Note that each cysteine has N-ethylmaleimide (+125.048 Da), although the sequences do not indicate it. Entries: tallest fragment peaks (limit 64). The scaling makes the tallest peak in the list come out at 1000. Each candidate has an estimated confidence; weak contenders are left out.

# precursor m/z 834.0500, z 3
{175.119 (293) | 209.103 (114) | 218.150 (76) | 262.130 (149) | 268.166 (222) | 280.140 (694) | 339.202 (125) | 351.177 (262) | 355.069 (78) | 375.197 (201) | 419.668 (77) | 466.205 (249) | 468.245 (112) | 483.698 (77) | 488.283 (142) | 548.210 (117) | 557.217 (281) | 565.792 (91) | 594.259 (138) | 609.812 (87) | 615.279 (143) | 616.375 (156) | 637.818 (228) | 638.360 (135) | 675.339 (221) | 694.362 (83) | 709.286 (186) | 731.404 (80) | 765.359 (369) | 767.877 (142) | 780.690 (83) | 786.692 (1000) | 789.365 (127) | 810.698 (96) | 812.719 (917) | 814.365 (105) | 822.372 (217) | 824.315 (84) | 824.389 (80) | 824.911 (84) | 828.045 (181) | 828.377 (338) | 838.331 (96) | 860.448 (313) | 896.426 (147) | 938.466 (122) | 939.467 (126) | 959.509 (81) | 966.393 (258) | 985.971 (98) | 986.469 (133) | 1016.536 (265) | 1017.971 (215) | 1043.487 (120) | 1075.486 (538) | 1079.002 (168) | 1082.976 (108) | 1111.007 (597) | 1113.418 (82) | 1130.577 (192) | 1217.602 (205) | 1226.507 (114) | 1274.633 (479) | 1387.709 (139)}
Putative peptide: AAHADGADEQM(+15.99)LGSNGVEDKLAER
Reliability: 99%
Chemical formula: C100H162N32O41S
Precursor mass error: -0.6 ppm
Share of listed intensity explained: 79%
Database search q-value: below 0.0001
Protein match: alpha-glucosidase (CD98hc, A0A0B4KGE4)
Protein's organism: Drosophila melanogaster
Residues whose order the peaks leave open: G6-A7, A22-E23
Fragment ions: 175.12 [y1]; 209.10 [int. AH]; 262.13 [b3-18]; 280.14 [b3]; 351.18 [b4]; 375.20 [y3]; 419.67 [b9^2]; 466.21 [b5]; 483.70 [b10^2]; 488.28 [y4]; 548.21 [b11-18^2]; 557.22 [b11^2]; 565.79 [y10^2]; 594.26 [b7]; 616.38 [y5]; 637.82 [y12^2]; 694.36 [y13^2]; 709.29 [b8]; 731.40 [y6]; 767.88 [y14^2]; 786.69 [y22^3]; 812.72 [precursor-64^3]; 828.05 [precursor-18^3]; 828.38 [precursor-17^3]; 838.33 [b9]; 860.45 [y7]; 896.43 [y16^2]; 959.51 [y8]; 966.39 [b10]; 985.97 [y19-64^2]; 986.47 [y19-64^2 13C]; 1016.54 [y9]; 1017.97 [y19^2]; 1043.49 [y20-64^2]; 1075.49 [y20^2]; 1079.00 [y21-64^2]; 1111.01 [y21^2]; 1113.42 [b11]; 1130.58 [y10]; 1217.60 [y11]; 1226.51 [b12]; 1274.63 [y12]; 1387.71 [y13]

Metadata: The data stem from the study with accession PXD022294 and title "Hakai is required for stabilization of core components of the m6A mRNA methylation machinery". This sample is of Drosophila melanogaster origin. Experimental condition: strain: S2R+; material: cells; genotype: control knockdown (lacZ dsRNA). Digested with trypsin. Note that the data were acquired on Q Exactive Plus with HCD fragmentation.